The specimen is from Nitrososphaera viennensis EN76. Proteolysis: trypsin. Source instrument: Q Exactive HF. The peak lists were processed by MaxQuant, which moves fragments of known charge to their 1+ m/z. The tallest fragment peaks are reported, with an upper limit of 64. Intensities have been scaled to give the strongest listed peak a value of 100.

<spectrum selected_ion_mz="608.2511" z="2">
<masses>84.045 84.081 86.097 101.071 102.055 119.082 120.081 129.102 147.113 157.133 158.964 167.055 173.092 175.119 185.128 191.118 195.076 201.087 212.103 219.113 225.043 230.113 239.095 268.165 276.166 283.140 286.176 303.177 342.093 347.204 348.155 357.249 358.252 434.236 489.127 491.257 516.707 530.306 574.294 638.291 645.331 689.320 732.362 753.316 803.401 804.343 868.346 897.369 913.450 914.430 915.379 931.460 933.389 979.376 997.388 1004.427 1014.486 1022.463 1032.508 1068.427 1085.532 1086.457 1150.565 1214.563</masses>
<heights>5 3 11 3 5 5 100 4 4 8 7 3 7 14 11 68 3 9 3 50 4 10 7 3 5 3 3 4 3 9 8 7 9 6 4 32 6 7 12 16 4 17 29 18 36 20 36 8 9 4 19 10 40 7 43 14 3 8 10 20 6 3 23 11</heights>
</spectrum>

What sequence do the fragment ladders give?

Precursor (2+) at m/z 608.2511: neutral mass 1214.488 Da.

y ions in order from the C-terminus, measured from water plus a proton (19.018):
y1 175.119: +156.101 = R
y2 276.166: +101.047 = T
y3 347.204: +71.038 = A
y4 434.236: +87.032 = S
y5 491.257: +57.021 = G
y6 638.291: +147.034 = M(+15.99)
y7 753.316: +115.025 = D
y8 868.346: +115.030 = D
y9 997.388: +129.042 = E
y10 1068.427: +71.039 = A
Between the last y ion and the whole peptide (MH+): 147.07 = F

b ions in order from the N-terminus, measured from a proton (1.007):
b2 219.113: +218.106 = maybe A + F; order not shown
b3 348.155: +129.042 = E

This spectrum was matched to FAEDDM[+15.9949]GSATR, which has a computed mass of 1214.487 Da.

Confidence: high
Peak annotations: immonium E-H2O = 84.05, immonium E = 102.06, immonium F = 120.08, int. AT = 173.09, y1 = 175.12, a2 = 191.12, int. AE = 201.09, b2 = 219.11, y2 = 276.17, y3 = 347.20, b3 = 348.16, y4 = 434.24, y5 = 491.26, y6-CH4SO = 574.29, y6 = 638.29, y7-CH4SO = 689.32, y7 = 753.32, y8-CH4SO = 804.34, y8 = 868.35, y9-CH4SO = 933.39, y9-H2O = 979.38, y9 = 997.39, y10-CH4SO = 1004.43, y10 = 1068.43